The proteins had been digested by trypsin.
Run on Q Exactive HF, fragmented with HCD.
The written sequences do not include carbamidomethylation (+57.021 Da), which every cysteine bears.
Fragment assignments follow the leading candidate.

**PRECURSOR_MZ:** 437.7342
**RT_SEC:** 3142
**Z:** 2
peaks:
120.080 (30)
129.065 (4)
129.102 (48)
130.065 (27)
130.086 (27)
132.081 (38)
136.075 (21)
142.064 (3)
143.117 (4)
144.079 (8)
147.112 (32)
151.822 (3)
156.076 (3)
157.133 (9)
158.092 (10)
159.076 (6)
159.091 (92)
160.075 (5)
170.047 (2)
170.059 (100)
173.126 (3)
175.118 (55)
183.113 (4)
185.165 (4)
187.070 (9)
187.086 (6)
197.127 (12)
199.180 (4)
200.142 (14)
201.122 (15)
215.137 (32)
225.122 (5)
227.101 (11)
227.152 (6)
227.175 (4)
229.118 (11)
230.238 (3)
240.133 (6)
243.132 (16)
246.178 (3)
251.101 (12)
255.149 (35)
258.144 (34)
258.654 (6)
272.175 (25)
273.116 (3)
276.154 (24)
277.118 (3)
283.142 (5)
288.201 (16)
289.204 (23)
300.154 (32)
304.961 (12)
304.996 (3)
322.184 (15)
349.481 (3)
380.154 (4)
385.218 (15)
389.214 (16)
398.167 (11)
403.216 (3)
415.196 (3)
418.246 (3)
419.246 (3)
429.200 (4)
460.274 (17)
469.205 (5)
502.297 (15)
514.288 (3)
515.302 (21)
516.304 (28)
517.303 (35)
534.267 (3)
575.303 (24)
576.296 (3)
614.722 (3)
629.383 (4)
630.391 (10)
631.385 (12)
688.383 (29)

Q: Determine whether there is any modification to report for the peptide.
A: No, nothing to report.

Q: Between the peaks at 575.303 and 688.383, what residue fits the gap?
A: Spacing 113.080 -> leucine or isoleucine (L/I), residue mass 113.084.

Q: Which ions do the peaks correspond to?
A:
147.112,y1
276.154,y2
460.274,y4
575.303,y5
688.383,y6
415.196,b3
129.102,y1-H2O
130.086,y1-NH3
258.144,y2-H2O
272.175,a2
300.154,LDA internal
159.091,immonium W

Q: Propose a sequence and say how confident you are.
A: WLDALEK
Reliability: very high

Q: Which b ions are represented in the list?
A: b3.

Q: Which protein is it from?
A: INO80 complex subunit B (Ino80b, Q99PT3), residues 169 to 175.